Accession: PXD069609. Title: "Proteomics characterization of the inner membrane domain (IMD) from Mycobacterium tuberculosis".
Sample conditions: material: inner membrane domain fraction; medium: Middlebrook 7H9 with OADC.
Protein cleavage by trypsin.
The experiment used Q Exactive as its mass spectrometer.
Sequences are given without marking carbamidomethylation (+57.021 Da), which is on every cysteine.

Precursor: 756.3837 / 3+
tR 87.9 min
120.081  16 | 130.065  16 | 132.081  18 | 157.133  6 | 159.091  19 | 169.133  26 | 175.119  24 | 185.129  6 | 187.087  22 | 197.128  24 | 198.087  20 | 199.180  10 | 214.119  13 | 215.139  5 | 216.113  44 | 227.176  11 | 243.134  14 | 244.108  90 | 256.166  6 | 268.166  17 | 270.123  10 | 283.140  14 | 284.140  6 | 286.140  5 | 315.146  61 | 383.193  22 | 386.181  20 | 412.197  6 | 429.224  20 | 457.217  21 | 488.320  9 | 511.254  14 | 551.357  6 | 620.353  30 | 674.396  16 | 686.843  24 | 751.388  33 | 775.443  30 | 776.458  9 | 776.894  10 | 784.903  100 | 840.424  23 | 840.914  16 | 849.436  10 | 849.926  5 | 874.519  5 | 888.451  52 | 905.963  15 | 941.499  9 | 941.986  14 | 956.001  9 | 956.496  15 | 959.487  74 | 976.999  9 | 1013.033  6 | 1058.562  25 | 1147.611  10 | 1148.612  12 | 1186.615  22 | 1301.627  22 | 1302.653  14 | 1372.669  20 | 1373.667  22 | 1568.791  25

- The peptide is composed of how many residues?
  The peptide is 21 residues long.

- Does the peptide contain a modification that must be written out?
  Nope.

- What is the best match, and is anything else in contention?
  GWAAALEPVADQVAHMGQFLR
Certainty: high

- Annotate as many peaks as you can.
  175.119 -> y(1) +R, 620.353 -> y(5), 751.388 -> y(6) +M, 888.451 -> y(7) +H, 959.487 -> y(8) +A, 1058.562 -> y(9) +V, 1186.615 -> y(10) +Q, 1301.627 -> y(11) +D, 1372.669 -> y(12) +A, 686.843 -> y(12)^2+, 1568.791 -> y(14) +PV, 784.903 -> y(14)^2+, 849.436 -> y(15)^2+ +E, 905.963 -> y(16)^2+ +L, 941.499 -> y(17)^2+ +A, 976.999 -> y(18)^2+ +A, 244.108 -> b(2) +GW, 315.146 -> b(3) +A, 386.181 -> b(4) +A, 457.217 -> b(5) +A, 840.424 -> y(15)-H2O^2+, 840.914 -> y(15)-NH3^2+, 216.113 -> a(2), 429.224 -> a(5), 157.133 -> AL-CO internal, 169.133 -> PV-CO internal, 185.129 -> AL internal, 197.128 -> PV internal, 214.119 -> AAA internal, 215.139 -> LE-CO internal, 243.134 -> LE internal, 256.166 -> AAL internal, 268.166 -> PVA internal, 286.140 -> VAD internal, 383.193 -> PVAD internal, 511.254 -> PVADQ internal, 120.081 -> immonium F, 159.091 -> immonium W, 849.926 -> y(15)^2+ isotope, 941.986 -> y(17)^2+ isotope, 1373.667 -> y(12) isotope

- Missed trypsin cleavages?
  No.

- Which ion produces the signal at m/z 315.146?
  Ion b(3) is the peak at m/z 315.146: the first 3 residues (GWA), charge 1+.

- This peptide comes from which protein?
  Uracil-DNA glycosylase (ung, P9WFQ9), residues 13 to 33.